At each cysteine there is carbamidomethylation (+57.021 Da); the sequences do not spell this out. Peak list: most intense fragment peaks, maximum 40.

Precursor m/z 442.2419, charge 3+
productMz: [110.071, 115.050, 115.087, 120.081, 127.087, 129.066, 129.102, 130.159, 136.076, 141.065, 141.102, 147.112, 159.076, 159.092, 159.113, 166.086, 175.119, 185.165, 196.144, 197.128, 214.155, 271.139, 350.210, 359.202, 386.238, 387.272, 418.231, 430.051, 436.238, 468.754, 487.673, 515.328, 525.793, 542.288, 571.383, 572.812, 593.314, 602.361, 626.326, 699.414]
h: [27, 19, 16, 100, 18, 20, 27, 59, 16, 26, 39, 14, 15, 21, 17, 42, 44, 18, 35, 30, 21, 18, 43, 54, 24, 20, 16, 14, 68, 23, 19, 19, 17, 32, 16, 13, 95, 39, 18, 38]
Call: QIFTK(gg)PHPSR
P(correct): 99%
PTMs: a diglycine remnant of ubiquitin on K5
Molecular formula: C59H93N19O16
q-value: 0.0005
Source protein: WD repeat- and FYVE domain-containing protein 4 (Wdfy4, E9Q2M9)
Taxon: Mus musculus
Observed mass: 1323.704 Da
Annotated peaks:
ion	m/z
Imm-H	110.071
Imm-F	120.081
y1	175.119
a2	214.155
y3	359.202
y6++	418.231
p-H2O+++	436.238
y7++	468.754
y8++	542.288
y5	593.314

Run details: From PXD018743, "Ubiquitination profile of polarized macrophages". Material from Mus musculus was analysed. Proteins were digested with trypsin. Data were collected with HCD fragmentation on Q Exactive.